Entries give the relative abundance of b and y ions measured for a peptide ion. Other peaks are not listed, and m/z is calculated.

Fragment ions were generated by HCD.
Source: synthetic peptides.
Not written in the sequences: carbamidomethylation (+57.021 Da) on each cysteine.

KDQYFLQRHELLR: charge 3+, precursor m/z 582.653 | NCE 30
175.119: 14.0 = y1
244.129: 4.2 = b2
288.203: 3.6 = y2
334.198: 1.0 = y5 2+
372.188: 1.5 = b3
401.287: 4.1 = y3
476.278: 3.3 = y7 2+
530.330: 2.2 = y4
532.820: 6.3 = y8 2+
535.251: 1.1 = b4
540.285: 4.4 = b8 2+
606.354: 17.6 = y9 2+
608.815: 1.3 = b9 2+
667.389: 5.8 = y5
673.336: 3.0 = b10 2+
687.886: 29.2 = y10 2+
729.878: 3.2 = b11 2+
751.915: 47.8 = y11 2+
786.420: 2.9 = b12 2+
795.404: 1.4 = b6
809.428: 100.0 = y12 2+

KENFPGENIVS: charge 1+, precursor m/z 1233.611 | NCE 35
205.118: 0.6 = y2
258.145: 6.4 = b2
372.188: 7.2 = b3
432.245: 1.1 = y4
519.256: 30.8 = b4
616.309: 7.4 = b5
673.330: 5.7 = b6
715.362: 100.0 = y7
802.373: 27.9 = b7
862.430: 15.3 = y8
916.416: 24.6 = b8
976.473: 1.6 = y9
1029.500: 30.0 = b9
1128.568: 22.1 = b10

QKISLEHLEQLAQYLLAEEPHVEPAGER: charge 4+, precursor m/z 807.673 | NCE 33
175.119: 34.3 = y1
418.735: 6.3 = b7 2+
447.725: 22.2 = y8 2+
496.251: 88.2 = y9 2+
529.273: 62.5 = y5
539.798: 18.5 = b9 2+
603.828: 34.1 = b10 2+
613.307: 6.9 = y16 3+
625.294: 13.8 = y11 2+
658.315: 54.1 = y6
660.370: 24.8 = b11 2+
660.370: 24.8 = b17 3+
695.888: 29.8 = b12 2+
717.355: 58.3 = y13 2+
717.367: 58.3 = y19 3+
757.384: 33.3 = y7
759.917: 25.4 = b13 2+
773.897: 43.0 = y14 2+
836.462: 16.9 = b7
841.449: 31.7 = b14 2+
843.763: 8.4 = y22 3+
855.428: 44.3 = y15 2+
894.443: 20.9 = y8
897.991: 13.6 = b15 2+
919.458: 29.5 = y16 2+
924.471: 9.5 = y24 3+
954.976: 17.1 = y17 2+
991.496: 100.0 = y9
1078.589: 11.9 = b9
1120.538: 13.5 = y10
1206.648: 11.2 = b10
1249.581: 17.4 = y11
1320.618: 23.1 = y12
1433.702: 11.3 = y13